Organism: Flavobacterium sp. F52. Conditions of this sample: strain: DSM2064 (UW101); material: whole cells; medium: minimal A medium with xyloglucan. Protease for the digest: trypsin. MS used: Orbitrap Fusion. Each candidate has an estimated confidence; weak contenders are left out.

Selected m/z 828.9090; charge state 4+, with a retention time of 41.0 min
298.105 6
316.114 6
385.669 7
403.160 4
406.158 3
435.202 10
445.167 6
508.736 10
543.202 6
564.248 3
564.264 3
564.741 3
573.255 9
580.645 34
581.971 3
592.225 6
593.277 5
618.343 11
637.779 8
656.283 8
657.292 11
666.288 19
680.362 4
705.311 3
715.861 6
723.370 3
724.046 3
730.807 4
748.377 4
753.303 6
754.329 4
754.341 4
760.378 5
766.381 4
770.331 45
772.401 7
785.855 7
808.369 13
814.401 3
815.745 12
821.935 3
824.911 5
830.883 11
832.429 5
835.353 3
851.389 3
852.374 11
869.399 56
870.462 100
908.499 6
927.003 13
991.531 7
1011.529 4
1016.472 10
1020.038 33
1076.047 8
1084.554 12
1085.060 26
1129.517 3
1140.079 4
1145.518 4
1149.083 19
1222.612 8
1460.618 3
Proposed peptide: TPDDNLNVFEEGEIPVLHEGAQPHWELVK
Confidence: toss-up
Other candidates: PTDDNLNVFEEGEIPVLHEGAQPHWELVK (toss-up)
The peaks leave doubt about the order of one residue pair.
Measured neutral mass: 3311.607 Da
Interpreted peaks for the leading candidate: EEG-H2O internal = 298.11 | EEG internal = 316.11 | FEE internal = 406.16 | b_5 = 543.20 | y_15^3+ = 580.65 | y_16^3+ = 618.34 | b_6 = 656.28 | y_18^3+ = 680.36 | y_12^2+ = 715.86 | y_19^3+ = 723.37 | b_7-NH3 = 753.30 | y_20^3+ = 766.38 | b_7 = 770.33 | y_13^2+ = 772.40 | y_14^2+ = 821.94 | b_8-H2O = 851.39 | b_8-NH3 = 852.37 | b_8 = 869.40 | y_15^2+ = 870.46 | y_7 = 908.50 | y_16^2+ = 927.00 | y_17^2+ = 991.53 | y_18-NH3^2+ = 1011.53 | b_9 = 1016.47 | y_18^2+ = 1020.04 | y_19-NH3^2+ = 1076.05 | y_19^2+ = 1084.55 | y_19^2+ 13C = 1085.06 | y_20-H2O^2+ = 1140.08 | b_10 = 1145.52 | y_20^2+ = 1149.08 | y_21^2+ = 1222.61 | b_13 = 1460.62